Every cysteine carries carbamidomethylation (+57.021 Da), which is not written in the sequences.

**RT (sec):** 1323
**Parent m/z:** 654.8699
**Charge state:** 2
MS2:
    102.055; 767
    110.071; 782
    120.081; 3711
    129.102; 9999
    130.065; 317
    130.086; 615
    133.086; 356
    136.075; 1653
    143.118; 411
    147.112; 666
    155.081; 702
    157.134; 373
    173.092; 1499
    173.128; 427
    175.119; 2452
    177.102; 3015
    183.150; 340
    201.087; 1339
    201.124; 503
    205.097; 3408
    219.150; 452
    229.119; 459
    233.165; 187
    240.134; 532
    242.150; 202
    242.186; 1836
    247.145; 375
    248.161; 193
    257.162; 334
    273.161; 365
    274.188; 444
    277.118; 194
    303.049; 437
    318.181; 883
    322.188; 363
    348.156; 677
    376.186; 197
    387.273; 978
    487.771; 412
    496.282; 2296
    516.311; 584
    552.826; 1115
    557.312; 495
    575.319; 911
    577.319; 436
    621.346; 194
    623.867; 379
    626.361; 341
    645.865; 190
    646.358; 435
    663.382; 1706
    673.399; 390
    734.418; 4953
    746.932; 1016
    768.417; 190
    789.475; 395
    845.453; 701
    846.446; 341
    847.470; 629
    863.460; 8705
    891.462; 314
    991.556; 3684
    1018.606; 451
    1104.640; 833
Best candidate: GFLKEAFELVR (secure)
Modified residues: none | Neutral mass: 1307.725 Da | Order not shown by the fragments: none
Annotation: 102.055 [imm E], 120.081 [imm F], 173.092 [EA-CO internal], 175.119 [y1], 177.102 [a2], 201.087 [EA internal], 205.097 [b2], 242.186 [LK internal], 257.162 [y2-NH3], 274.188 [y2], 277.118 [FE internal], 318.181 [b3], 348.156 [EAF internal], 387.273 [y3], 487.771 [y8-NH3++], 496.282 [y8++], 516.311 [y4], 552.826 [y9++], 557.312 [b5-H2O], 575.319 [b5], 626.361 [y10++], 645.865 [precursor-H2O++], 646.358 [b6], 663.382 [y5], 734.418 [y6], 845.453 [y7-H2O], 863.460 [y7], 991.556 [y8], 1104.640 [y9]

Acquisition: Taxon: Homo sapiens. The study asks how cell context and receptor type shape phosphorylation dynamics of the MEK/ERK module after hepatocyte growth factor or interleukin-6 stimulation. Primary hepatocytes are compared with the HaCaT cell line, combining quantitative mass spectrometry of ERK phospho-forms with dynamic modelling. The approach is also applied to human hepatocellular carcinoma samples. Proteins were cut into peptides with trypsin. Fragmentation used: HCD.